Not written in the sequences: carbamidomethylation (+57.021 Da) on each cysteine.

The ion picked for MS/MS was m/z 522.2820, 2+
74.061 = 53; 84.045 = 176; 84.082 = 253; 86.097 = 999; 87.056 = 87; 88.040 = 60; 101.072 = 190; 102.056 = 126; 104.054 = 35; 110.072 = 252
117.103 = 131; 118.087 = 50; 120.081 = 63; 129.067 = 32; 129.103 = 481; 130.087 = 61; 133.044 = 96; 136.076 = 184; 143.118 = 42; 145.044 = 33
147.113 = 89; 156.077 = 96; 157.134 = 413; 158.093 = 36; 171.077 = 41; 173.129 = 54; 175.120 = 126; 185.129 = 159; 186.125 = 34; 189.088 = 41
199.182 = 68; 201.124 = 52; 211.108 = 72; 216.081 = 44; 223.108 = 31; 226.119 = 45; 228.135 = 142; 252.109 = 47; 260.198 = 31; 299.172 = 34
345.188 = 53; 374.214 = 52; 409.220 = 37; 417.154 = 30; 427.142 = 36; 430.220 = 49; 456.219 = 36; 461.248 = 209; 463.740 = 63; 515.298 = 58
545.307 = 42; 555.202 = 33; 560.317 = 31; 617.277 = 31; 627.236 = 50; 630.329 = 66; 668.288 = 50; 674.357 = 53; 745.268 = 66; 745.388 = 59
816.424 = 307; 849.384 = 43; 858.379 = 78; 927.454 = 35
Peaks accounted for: 175.12 [y1 +R], 545.31 [y4 +LQE], 745.39 [y6 +AE], 816.42 [y7 +A], 228.14 [b2 +VQ], 299.17 [b3 +A], 158.09 [y1-NH3], 927.45 [y8-NH3], 463.74 [y8-H2O++], 211.11 [b2-NH3], 84.05 [immonium E-H2O], 86.10 [immonium L/I], 101.07 [immonium Q], 102.06 [immonium E]
Candidate peptides: {"VQAAELQER": "confident"}
PTMs: none | Elemental formula: C43H74N14O16 | Theoretical neutral mass: 1042.5407 Da | Precursor mass error: +8.4 ppm | Share of listed intensity explained: 36% | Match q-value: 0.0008 | Organism: Nematostella vectensis | Order not shown by the fragments: V1-Q2, A4-E5, L6-E8

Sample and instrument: Taxon: Nematostella vectensis. Sample conditions: material: whole polyps (3 females pooled); strain: North Carolina population; treatment: control (20 °C, normal conditions). Digested with trypsin. Data were collected with HCD fragmentation on Q Exactive.